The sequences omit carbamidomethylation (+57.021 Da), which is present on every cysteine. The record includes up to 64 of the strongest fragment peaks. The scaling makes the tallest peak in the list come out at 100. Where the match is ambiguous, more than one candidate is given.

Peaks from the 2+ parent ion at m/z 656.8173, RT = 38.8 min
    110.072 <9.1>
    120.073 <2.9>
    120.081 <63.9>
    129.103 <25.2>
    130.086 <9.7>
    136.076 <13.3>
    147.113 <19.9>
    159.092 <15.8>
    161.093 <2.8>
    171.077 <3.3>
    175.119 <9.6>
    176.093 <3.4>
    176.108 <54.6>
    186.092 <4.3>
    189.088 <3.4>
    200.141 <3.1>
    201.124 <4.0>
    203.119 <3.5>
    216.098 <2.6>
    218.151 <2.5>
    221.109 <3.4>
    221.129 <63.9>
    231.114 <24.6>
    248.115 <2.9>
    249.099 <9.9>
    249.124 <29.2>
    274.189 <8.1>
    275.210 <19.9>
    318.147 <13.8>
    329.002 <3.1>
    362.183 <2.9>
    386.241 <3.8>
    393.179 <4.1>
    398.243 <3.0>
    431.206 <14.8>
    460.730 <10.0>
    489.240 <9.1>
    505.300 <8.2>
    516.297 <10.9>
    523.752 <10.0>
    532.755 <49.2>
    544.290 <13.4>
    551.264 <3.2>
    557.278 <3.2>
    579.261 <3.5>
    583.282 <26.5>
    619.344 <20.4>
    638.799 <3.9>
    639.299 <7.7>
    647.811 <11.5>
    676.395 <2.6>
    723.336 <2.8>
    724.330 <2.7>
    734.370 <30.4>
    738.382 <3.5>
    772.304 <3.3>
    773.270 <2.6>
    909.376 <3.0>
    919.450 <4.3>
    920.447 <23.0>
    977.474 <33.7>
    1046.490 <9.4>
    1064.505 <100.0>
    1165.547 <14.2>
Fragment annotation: 120.081 imm. F | 129.103 y1-H2O | 130.086 y1-NH3 | 147.113 y1 | 159.092 imm. W | 161.093 TS-CO internal | 171.077 TS-H2O internal | 189.088 TS internal | 216.098 NT internal | 221.129 a2 | 231.114 b2-H2O | 249.124 b2 | 275.210 y2 | 318.147 b3-H2O | 386.241 y3-H2O | 393.179 b4 | 460.730 y7^2 | 489.240 y8^2 | 505.300 y4 | 523.752 y9-H2O^2 | 532.755 y9^2 | 551.264 a5 | 579.261 b5 | 583.282 y10^2 | 619.344 y5 | 647.811 parent-H2O^2 | 734.370 y6 | 909.376 b8 | 920.447 y7 | 977.474 y8 | 1046.490 y9-H2O | 1064.505 y9 | 1165.547 y10
Peptide matches:
1. FTSGWN[+0.9840]NTEKK [98%]
Mods: deamidation on N6 | Bond coverage: 10 of 10 | Source protein: Kelch-like protein 10 (KLHL10, Q6JEL2) | Protein's organism: Homo sapiens | Stretches of unproven order: none

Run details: Origin (species): Homo sapiens. Fragmented using HCD.